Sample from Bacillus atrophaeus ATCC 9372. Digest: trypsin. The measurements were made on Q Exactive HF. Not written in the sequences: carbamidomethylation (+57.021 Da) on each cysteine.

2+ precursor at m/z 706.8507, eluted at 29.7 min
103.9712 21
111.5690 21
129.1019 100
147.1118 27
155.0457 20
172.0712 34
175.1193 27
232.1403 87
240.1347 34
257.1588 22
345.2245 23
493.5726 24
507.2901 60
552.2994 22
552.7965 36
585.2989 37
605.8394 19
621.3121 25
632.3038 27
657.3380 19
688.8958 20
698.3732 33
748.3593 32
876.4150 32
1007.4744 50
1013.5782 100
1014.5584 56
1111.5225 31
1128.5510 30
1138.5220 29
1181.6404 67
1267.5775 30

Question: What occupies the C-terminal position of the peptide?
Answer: That is lysine (K).

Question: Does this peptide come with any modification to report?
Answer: Negative.

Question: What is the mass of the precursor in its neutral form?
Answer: First m/z − 1.00728, then × 2: 1411.687 Da.

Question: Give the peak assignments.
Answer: 147.1118 y1; 632.3038 y5; 1128.5510 y9; 621.3121 y10(2+); 172.0712 b2; 1007.4744 b9; 1138.5220 b10; 129.1019 y1-18; 1111.5225 y9-17; 155.0457 b2-17; 257.1588 a3

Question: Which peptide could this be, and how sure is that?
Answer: {"GNLPNREPEMQK": "99%"}

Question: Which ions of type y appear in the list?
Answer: y1, y5, y9 and y10.

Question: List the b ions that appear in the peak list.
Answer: b2, b9 and b10.

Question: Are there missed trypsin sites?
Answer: The missed-cleavage count is 1, with no cut after R6.